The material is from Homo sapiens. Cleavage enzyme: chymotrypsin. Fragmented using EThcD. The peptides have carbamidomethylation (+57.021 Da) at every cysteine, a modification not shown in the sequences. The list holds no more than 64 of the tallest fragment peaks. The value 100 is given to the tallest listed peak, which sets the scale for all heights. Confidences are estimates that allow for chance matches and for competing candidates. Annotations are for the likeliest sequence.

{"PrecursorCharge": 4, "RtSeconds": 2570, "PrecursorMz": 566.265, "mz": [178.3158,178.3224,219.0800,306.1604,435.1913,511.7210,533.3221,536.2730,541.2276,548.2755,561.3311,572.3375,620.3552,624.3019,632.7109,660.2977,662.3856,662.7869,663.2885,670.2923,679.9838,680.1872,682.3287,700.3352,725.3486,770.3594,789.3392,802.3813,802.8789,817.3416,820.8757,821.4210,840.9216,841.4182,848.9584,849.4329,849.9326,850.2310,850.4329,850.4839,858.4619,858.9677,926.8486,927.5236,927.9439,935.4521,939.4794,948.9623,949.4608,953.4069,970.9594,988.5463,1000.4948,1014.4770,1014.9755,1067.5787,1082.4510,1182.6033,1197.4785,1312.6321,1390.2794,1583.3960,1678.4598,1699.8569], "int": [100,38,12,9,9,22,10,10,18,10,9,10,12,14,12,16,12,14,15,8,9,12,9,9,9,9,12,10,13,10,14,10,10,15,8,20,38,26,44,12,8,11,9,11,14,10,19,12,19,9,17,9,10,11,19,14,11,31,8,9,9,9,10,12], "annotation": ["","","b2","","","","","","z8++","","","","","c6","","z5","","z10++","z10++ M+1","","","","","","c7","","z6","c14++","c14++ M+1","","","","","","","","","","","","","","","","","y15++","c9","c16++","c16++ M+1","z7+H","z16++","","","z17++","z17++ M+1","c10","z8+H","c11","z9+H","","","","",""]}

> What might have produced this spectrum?
- SMSSTLTLTKDEYERHNSY | 0.99